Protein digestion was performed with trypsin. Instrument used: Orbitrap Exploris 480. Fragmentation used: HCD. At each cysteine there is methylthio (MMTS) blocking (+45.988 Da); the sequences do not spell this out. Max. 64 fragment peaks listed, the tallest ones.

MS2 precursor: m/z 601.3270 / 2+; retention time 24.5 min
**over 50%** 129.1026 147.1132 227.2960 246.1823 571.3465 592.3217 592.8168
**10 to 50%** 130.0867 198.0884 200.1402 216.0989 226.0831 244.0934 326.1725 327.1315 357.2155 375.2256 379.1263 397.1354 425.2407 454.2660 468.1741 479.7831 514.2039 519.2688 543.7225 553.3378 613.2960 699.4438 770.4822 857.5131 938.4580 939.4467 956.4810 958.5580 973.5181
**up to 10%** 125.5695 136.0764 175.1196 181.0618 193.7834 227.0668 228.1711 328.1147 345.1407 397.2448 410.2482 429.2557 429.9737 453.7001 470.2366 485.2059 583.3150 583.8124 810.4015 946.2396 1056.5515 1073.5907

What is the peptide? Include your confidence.
QDTSAKPVEVK, 99%

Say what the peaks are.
[(129.1026, "y1-H2O"), (130.0867, "y1-NH3"), (147.1132, "y1"), (200.1402, "int AK"), (216.0989, "a2"), (226.0831, "b2-H2O"), (227.0668, "b2-NH3"), (228.1711, "y2-H2O"), (244.0934, "b2"), (246.1823, "y2"), (326.1725, "int PVE"), (327.1315, "b3-H2O"), (328.1147, "b3-NH3"), (345.1407, "b3"), (357.2155, "y3-H2O"), (375.2256, "y3"), (425.2407, "int PVEV"), (429.2557, "y8++"), (454.2660, "int KPVE"), (479.7831, "y9++"), (485.2059, "b5-H2O"), (519.2688, "b10-H2O++"), (553.3378, "y5-H2O"), (571.3465, "y5"), (592.3217, "parent-H2O++"), (592.8168, "parent-NH3++"), (613.2960, "b6-H2O"), (699.4438, "y6"), (770.4822, "y7"), (810.4015, "b8-NH3"), (857.5131, "y8"), (938.4580, "b9-H2O"), (939.4467, "b9-NH3"), (956.4810, "b9"), (958.5580, "y9"), (1056.5515, "y10-NH3"), (1073.5907, "y10")]

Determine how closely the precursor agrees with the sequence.
Calculated m/z: 601.3248; error: +3.7 ppm.

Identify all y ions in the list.
y1, y2, y3, y5, y6, y7, y8, y9 and y10.